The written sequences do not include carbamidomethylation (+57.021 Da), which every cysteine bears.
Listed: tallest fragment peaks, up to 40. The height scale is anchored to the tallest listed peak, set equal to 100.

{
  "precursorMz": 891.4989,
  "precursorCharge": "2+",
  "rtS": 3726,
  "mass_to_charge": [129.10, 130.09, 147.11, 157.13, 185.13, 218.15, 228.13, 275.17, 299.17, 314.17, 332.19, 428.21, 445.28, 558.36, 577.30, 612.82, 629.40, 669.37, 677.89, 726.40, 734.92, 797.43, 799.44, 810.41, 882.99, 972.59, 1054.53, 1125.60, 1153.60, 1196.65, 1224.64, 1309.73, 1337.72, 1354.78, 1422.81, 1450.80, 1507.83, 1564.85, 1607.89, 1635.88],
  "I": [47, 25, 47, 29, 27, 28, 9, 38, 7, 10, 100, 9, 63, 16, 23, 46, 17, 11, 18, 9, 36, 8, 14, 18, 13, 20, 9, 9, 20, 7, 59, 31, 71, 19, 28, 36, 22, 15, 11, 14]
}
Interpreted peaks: 147.11 is y1+ | 218.15 is y2+ | 275.17 is y3+ | 332.19 is y4+ | 445.28 is y5+ | 558.36 is y6+ | 629.40 is y7+ | 972.59 is y10+ | 1354.78 is y13+ | 677.89 is y13++ | 734.92 is y14++ | 799.44 is y15++ | 185.13 is b2+ | 314.17 is b3+ | 428.21 is b4+ | 810.41 is b7+ | 1054.53 is b9+ | 1153.60 is b10+ | 577.30 is b10++ | 1224.64 is b11+ | 612.82 is b11++ | 1337.72 is b12+ | 1450.80 is b13+ | 1507.83 is b14+ | 1564.85 is b15+ | 1635.88 is b16+ | 129.10 is y1-H2O+ | 130.09 is y1-NH3+ | 726.40 is y14-NH3++ | 157.13 is a2+ | 1125.60 is a10+ | 1196.65 is a11+ | 1309.73 is a12+ | 1422.81 is a13+ | 1607.89 is a16+ | 882.99 is prec-NH3++ | 228.13 is internal IGG | 299.17 is internal IGGA
Best match: ALENPERPFVAIIGGAK (confidence 99%)
Chemical formula: C81H132N22O23; Precursor mass error: -0.2 ppm; Neutral mass: 1780.983 Da

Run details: Peptides were produced with trypsin as the protease. Acquisition: HCD on Orbitrap Exploris 480.